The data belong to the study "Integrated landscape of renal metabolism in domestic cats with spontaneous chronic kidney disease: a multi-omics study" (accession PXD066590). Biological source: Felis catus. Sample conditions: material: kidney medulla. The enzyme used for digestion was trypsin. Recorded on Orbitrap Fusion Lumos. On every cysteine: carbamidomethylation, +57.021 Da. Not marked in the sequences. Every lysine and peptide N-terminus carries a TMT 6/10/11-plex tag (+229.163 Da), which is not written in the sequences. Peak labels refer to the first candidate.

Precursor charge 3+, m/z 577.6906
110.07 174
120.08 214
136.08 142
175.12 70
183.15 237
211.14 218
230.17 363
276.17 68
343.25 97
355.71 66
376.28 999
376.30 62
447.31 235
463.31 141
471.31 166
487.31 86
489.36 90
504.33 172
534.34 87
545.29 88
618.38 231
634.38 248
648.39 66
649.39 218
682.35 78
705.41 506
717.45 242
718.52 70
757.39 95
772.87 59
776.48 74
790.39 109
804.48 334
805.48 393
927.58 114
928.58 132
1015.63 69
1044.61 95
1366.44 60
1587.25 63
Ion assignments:
* 376.28 = y1 +K
* 504.33 = y2 +Q
* 618.38 = y3 +N
* 717.45 = y4 +V
* 927.58 = y6 +PI
* 343.25 = b1 +L
* 471.31 = b2 +Q
* 634.38 = b3 +Y
* 705.41 = b4 +A
* 804.48 = b5 +V
* 487.31 = y2-NH3
* 776.48 = a5
* 183.15 = int PI-CO
* 211.14 = int PI
* 136.08 = Imm-Y
* 230.17 = whole tag
* 928.58 = y6 13C
Match: LQYAVPIVNQK
Confidence: firm
Mods: only the fixed ones
Formula: C75[13C]8H137N17[15N]2O20
Calculated mass: 1730.0496 Da
Intensity explained: 62%
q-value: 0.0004
Protein match: Kinesin family member 13B (KIF13B, A0ABI7YWQ4)
Species: Felis catus
Observed mass: 1730.050 Da
Order not shown by the fragments: P6-I7